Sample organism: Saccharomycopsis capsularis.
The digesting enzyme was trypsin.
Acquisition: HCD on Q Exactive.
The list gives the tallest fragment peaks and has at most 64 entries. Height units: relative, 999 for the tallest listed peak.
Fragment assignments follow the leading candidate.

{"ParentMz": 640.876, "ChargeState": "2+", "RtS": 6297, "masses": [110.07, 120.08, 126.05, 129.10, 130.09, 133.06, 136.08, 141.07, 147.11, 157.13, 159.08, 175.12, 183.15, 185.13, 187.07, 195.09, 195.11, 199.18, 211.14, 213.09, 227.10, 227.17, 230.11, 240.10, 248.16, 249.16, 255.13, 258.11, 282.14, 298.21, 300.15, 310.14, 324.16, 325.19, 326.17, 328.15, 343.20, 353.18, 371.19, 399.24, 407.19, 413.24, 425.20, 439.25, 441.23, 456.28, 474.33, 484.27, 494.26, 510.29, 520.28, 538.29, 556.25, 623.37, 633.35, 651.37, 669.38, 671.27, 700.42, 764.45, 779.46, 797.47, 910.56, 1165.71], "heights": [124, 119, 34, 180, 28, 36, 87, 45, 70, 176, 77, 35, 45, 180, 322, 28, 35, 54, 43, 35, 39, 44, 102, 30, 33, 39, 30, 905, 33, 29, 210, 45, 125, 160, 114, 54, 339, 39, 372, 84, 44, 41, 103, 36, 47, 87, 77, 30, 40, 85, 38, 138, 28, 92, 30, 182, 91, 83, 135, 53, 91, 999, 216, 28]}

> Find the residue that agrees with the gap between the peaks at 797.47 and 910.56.
The peaks are 113.09 apart, matching leucine or isoleucine (L/I) with residue mass 113.08.

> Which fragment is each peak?
y1-H2O = 129.10, y1-NH3 = 130.09, y1 = 147.11, internal-AI-CO = 157.13, a2 = 159.08, internal-LP-CO = 183.15, internal-AI = 185.13, b2 = 187.07, internal-PP = 195.11, internal-IL-CO = 199.18, internal-LP = 211.14, internal-PE = 227.10, internal-IL = 227.17, a3 = 230.11, b3-H2O = 240.10, b3 = 258.11, internal-AIL = 298.21, internal-DAI = 300.15, internal-PET-H2O = 310.14, internal-PPE = 324.16, internal-PET = 328.15, a4 = 343.20, b4-H2O = 353.18, b4 = 371.19, y7(2+) = 399.24, internal-DAIL = 413.24, internal-PPET = 425.20, internal-PETL = 441.23, a5 = 456.28, y4 = 474.33, b5 = 484.27, internal-PPETL = 538.29, internal-PPETLL = 651.37, y6 = 700.42, y7-H2O = 779.46, y7 = 797.47, y8 = 910.56

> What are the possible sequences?
1. ADAILPPETLLK, near certain

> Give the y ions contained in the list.
y1, y4, y6, y7 and y8.